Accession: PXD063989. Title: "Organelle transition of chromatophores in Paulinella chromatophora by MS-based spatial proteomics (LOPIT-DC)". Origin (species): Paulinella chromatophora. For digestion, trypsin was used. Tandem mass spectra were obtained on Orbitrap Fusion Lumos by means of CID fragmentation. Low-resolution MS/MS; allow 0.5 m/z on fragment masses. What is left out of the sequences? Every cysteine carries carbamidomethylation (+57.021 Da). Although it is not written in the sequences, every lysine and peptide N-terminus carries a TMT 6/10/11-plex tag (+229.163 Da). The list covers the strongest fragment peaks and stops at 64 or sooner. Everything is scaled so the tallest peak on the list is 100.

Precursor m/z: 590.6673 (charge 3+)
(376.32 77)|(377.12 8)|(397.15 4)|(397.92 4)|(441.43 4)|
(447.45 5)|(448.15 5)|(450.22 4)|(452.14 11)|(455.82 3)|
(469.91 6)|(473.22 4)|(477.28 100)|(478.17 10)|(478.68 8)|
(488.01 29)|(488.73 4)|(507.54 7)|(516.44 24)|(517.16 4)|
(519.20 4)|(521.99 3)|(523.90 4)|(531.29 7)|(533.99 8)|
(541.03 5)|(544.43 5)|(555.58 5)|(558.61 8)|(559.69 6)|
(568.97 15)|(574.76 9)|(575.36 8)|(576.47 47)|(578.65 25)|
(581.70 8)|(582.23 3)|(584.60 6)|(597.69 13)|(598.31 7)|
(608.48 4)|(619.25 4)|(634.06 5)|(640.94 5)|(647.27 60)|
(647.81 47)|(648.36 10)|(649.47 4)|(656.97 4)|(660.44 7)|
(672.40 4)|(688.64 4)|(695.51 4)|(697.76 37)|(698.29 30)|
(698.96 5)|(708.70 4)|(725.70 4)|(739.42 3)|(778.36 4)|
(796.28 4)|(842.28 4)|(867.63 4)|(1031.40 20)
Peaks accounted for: y2 477.28 | y1 376.32 | b11++ 647.27 | y3 576.47 | b12++ 698.29 | b8++ 488.01 | b9++ 516.44 | b9 1031.40 | b10++ 597.69 | b7++ 452.14 | y2 isotope 478.17 | b8-H2O++ 478.68 | b4 660.44 | y7++ 469.91 | b2 448.15 | y6 867.63 | y4 739.42
Matches: {"M[+15.9949]ALVGDAAGYVTK": "very strong, 99%"}
PTMs: oxidation on M1; Precursor error: +0.1 ppm; Explained intensity: 57%; Bond coverage: 9 of 12; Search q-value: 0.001; Stretches of unproven order: M1-A2, L3-V4, G5-D6